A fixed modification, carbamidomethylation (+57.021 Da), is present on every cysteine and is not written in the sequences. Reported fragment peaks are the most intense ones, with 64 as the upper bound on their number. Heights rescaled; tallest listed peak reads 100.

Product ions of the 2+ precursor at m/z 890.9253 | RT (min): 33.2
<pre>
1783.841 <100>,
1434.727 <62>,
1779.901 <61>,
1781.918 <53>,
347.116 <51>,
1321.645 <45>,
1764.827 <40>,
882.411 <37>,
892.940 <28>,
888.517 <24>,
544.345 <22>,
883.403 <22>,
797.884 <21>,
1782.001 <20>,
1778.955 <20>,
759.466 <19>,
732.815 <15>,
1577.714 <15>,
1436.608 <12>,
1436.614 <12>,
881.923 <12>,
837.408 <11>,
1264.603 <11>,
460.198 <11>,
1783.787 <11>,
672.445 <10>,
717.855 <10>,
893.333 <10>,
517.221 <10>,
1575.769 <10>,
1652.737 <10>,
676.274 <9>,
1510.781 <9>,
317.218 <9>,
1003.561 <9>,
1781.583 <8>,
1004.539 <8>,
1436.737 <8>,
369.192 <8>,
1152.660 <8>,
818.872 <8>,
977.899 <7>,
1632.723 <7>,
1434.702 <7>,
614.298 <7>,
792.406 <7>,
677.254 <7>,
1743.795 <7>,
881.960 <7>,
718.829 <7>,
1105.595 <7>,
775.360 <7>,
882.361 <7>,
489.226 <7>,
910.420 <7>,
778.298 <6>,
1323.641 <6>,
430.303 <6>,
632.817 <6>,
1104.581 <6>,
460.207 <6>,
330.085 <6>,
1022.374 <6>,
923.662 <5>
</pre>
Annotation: 317.218 y3, 347.116 b2, 430.303 y4, 460.198 b3, 460.207 internal DESK, 489.226 a4, 517.221 b4, 544.345 y5, 632.817 y11²⁺, 672.445 y6, 676.274 b11²⁺, 677.254 b5, 717.855 y13²⁺, 732.815 b12²⁺, 759.466 y7, 778.298 b6, 797.884 y14²⁺, 881.923 prec-H2O²⁺, 882.411 prec-NH3²⁺, 888.517 y8, 893.333 b7, 1003.561 y9, 1022.374 b8, 1104.581 y10, 1264.603 y11, 1321.645 y12, 1434.727 y13, 1577.714 b13
Rank 1: WCIGCTDESKNIIGK
Estimated probability: 99%
Monoisotopic mass: 1779.8284 Da
Error: +4.3 ppm
Share of listed intensity explained: 45%
Bond coverage: 13 of 14
Taxon: Chryseobacterium nematophagum
Observed mass: 1779.836 Da
Residues the ladder does not order: G14-K15

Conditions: The specimen is from Chryseobacterium nematophagum. Sample details: material: culture supernatant (secreted proteins); time: overnight culture; extract: TCA precipitation. Digestion was done with trypsin. The instrument was timsTOF HT.